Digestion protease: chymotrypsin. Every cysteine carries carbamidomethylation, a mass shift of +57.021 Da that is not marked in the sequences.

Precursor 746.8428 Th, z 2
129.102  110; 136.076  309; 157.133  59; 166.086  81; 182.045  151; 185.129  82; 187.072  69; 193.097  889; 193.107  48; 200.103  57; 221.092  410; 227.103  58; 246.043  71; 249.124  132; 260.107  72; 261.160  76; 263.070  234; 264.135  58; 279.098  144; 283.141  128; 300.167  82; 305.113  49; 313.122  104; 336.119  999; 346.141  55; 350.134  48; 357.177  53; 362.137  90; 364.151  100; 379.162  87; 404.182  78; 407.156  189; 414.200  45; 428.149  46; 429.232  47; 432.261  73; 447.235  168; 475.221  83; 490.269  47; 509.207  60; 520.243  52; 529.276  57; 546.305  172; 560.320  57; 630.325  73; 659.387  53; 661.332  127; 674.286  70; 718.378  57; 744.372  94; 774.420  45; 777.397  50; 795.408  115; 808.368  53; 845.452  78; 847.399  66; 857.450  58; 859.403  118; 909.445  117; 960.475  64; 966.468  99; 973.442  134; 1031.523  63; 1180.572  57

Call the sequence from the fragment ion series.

Precursor m/z 746.8428, charge 2+, neutral mass 1491.671 Da.

y-ion series, C-terminus onward, starting at 19.018 (water plus a proton):
y1 166.086: +147.068 = F
y2 313.122: +147.036 = M(+15.99)
y3 428.149: +115.027 = D
y5 674.286: +246.137 = possibly F + V (order not shown)
y7 859.403: +185.117 = possibly G + K (order not shown)
y8 973.442: +114.039 = N
Spacing between the final y ion and MH+: 519.24 = a stretch of undetermined residues

b series from the N-terminal end, starting value H+ (1.007):
b2 221.092: +220.085 = possibly G + Y (order not shown)
b3 336.119: +115.027 = D
b4 407.156: +71.037 = A
b5 520.243: +113.087 = L/I
b ion 966.468: +446.225 = a stretch of undetermined residues
b ion 1180.572: +214.104 = possibly D + V (order not shown)
Between the last b ion and the whole peptide (MH+ - H2O): 294.10 = possibly F + M(+15.99), or M + Y (order not shown)

b 966.468 plus y 674.286 differs from the neutral mass plus two protons by 147.07 = F
b 966.468 plus y 428.149 differs from the neutral mass plus two protons by 99.07 = V

That gives (220.085 Da)DALN(185.117 Da)FVDM[+15.9949]F; these steps do not settle the rest. L is written for L/I.

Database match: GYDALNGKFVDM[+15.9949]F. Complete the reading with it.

220.085 Da is GY, whose residues add up to 220.085.
185.117 Da is GK, whose residues add up to 185.116.
Its calculated mass is 1491.670 Da, and the precursor gives 1491.671.

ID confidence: firm
Peaks accounted for: b3 at 336.119 | a2 at 193.097 | b2 at 221.092 | Imm-Y at 136.076 | int. DM[+15.9949] at 263.070 | b4 at 407.156 | int. NGKF at 447.235 | int. YD at 279.098 | y8 at 973.442 | y2-CH4SO at 249.124 | y7 at 859.403 | y8-CH4SO at 909.445 | y7-CH4SO at 795.408 | y2 at 313.122 | y3-CH4SO at 364.151 | b9 at 966.468 | int. VDM[+15.9949] at 362.137 | a4 at 379.162 | b9-NH3²⁺ at 475.221 | int. AL at 185.129 | int. NGK at 300.167 | y1 at 166.086 | int. GKFV at 432.261 | y5 at 674.286 | int. DA at 187.072 | y4-H2O at 509.207 | int. AL-CO at 157.133 | b11 at 1180.572 | b5 at 520.243 | int. YDA at 350.134 | int. KFVD at 490.269 | y3 at 428.149 | int. DALN at 414.200